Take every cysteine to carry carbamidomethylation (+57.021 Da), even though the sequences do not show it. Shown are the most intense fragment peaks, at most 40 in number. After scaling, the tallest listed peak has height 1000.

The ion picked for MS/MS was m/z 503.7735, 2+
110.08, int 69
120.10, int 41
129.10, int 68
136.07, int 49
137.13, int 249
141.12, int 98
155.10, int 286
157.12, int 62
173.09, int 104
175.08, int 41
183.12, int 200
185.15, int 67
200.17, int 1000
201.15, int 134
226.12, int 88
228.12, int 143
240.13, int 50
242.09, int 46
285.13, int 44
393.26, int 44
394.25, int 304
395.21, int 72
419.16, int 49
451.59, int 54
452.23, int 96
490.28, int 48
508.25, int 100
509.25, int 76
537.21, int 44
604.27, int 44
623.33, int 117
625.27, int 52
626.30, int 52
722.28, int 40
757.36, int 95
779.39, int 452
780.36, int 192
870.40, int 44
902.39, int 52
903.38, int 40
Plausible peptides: {"NIGVDNPAAK[Label:13C(6)15N(2)]": "secure, 99%"}
PTMs: a heavy SILAC label on K10; Monoisotopic mass: 1005.5335 Da; Mass error: -1.0 ppm; Cleavages seen: 7 of 9; Source protein: T-complex protein 1 subunit beta (CCT2, P78371); Organism: Homo sapiens; Precursor neutral mass: 1005.532 Da
Explained peaks:
  137.13 y1-H2O
  155.10 y1
  200.17 a2
  226.12 y2
  228.12 b2
  285.13 b3
  394.25 y4
  395.21 y4 13C
  490.28 y5-H2O
  508.25 y5
  623.33 y6
  722.28 y7
  779.39 y8
  780.36 y8 13C

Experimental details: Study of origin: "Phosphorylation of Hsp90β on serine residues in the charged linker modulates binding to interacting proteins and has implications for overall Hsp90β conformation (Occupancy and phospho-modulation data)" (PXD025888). The sample was obtained from Homo sapiens. Spectra were acquired on Orbitrap Fusion. Fragments were measured at unit resolution, so match them within 0.5 m/z.